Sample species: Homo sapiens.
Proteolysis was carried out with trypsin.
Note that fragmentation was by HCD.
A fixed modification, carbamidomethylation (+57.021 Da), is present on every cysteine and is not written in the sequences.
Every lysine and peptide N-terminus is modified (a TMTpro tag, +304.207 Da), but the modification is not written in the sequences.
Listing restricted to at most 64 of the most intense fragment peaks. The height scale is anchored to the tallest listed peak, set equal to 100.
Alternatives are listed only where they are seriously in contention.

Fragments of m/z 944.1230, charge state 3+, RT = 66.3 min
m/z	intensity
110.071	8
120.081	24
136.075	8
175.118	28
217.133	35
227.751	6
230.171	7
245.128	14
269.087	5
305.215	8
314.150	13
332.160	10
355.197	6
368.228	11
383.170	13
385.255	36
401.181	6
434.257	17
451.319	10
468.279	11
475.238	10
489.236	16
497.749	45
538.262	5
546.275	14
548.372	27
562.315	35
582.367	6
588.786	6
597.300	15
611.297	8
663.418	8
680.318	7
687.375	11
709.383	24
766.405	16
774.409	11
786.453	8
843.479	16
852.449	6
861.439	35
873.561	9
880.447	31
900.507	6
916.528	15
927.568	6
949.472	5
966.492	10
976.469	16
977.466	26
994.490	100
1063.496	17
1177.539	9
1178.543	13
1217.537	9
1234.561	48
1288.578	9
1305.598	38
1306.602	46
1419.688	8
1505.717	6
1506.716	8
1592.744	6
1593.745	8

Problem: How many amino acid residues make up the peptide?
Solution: 24 residues long.

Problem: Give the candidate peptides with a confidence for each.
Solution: EQFGNNPFSSLAGNSDSSSSQPLR
ID confidence: very high

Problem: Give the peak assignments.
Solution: 120.081 [imm F]; 175.118 [y1]; 217.133 [PF-CO internal]; 245.128 [PF internal]; 305.215 [intact tag]; 314.150 [PFS-H2O internal]; 332.160 [PFS internal]; 368.228 [y3-NH3]; 385.255 [y3]; 434.257 [b1]; 562.315 [b2]; 687.375 [y6]; 709.383 [b3]; 766.405 [b4]; 774.409 [y7]; 852.449 [a5]; 861.439 [y8]; 880.447 [b5]; 966.492 [a6]; 976.469 [y9]; 977.466 [b6-NH3]; 994.490 [b6]; 1063.496 [y10]; 1177.539 [y11]; 1178.543 [y11 isotope]; 1217.537 [y12-NH3]; 1234.561 [y12]; 1288.578 [y13-NH3]; 1305.598 [y13]; 1306.602 [y13 isotope]; 1505.717 [y15]; 1506.716 [y15 isotope]; 1592.744 [y16]; 1593.745 [y16 isotope]

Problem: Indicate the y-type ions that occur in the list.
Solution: y1, y3, y6, y7, y8, y9, y10, y11, y12, y13, y15 and y16.

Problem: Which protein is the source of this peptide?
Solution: Ubiquilin-4 (UBQLN4, Q9NRR5), residues 299 to 322.